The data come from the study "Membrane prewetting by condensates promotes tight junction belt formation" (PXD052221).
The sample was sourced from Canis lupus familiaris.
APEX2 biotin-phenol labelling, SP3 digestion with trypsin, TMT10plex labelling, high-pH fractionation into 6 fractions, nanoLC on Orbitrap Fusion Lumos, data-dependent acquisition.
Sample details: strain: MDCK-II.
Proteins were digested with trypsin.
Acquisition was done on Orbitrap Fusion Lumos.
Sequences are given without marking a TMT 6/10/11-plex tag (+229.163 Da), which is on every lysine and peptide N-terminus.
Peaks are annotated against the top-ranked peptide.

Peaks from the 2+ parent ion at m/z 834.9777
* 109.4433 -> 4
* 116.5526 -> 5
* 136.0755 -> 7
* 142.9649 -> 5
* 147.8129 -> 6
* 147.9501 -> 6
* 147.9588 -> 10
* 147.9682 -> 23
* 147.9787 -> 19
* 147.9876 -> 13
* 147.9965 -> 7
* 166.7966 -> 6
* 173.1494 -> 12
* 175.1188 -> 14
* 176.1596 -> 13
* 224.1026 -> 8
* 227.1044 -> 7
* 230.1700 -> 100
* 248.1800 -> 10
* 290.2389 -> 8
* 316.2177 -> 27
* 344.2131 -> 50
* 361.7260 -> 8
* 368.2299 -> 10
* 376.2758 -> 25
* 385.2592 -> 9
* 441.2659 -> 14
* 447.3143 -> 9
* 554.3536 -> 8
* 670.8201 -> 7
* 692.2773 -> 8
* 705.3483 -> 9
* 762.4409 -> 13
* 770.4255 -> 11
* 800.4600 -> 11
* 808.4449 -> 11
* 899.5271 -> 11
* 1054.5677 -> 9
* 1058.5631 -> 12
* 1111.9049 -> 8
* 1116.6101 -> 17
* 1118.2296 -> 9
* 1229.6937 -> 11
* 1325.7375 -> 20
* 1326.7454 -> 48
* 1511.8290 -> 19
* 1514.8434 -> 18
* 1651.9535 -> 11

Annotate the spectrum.
230.17 [whole tag] | 344.21 [b1+] | 316.22 [a1+] | 1325.74 [y13+] | 441.27 [b2+] | 175.12 [y1+] | 800.46 [y8+] | 899.53 [y9+] | 770.43 [b5+] | 368.23 [y3-NH3+] | 385.26 [y3+] | 554.35 [b3+]

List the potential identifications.
#1 NPISEVGSATVPLR (99%)

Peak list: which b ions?
b1, b2, b3 and b5.

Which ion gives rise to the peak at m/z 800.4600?
The peak at m/z 800.4600 is assigned to y8+, which represents the last 8 residues (GSATVPLR), charge 1+.

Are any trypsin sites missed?
No, none.

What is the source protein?
Phosphate transporter (SLC20A1, A0A8C0SEM7), residues 301 to 314.